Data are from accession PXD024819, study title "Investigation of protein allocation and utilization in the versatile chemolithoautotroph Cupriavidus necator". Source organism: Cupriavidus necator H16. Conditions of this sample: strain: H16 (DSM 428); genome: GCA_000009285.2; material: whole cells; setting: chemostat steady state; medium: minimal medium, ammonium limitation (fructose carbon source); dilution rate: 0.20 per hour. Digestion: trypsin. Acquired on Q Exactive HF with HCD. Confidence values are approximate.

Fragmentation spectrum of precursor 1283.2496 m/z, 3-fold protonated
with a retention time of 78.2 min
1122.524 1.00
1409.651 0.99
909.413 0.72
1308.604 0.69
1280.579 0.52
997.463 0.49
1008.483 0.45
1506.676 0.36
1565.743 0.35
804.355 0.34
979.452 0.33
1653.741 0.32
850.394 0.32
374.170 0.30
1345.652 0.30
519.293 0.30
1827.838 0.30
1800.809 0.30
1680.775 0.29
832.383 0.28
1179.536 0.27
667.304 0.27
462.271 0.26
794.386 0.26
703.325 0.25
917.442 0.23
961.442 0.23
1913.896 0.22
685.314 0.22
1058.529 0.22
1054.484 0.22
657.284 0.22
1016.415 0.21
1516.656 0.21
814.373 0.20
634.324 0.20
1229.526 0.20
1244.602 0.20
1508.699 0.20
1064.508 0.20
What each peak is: PEF internal 374.170, PEFFI internal 634.324, b8-H2O 685.314, b8 703.325, b9-H2O 832.383, b9 850.394, b10-H2O 979.452, b10 997.463, y8 1016.415, b11 1054.484, y10 1229.526, b13 1280.579, b15 1506.676, y12 1516.656, b16 1653.741, b17 1800.809, b18 1913.896
Proposed peptide: STGLGDTAFFGPEPEFFIFDGVTWNVDM[+31.9898]QGC[+57.0215]FVK
ID confidence: 35%
Observed mass: 3846.727 Da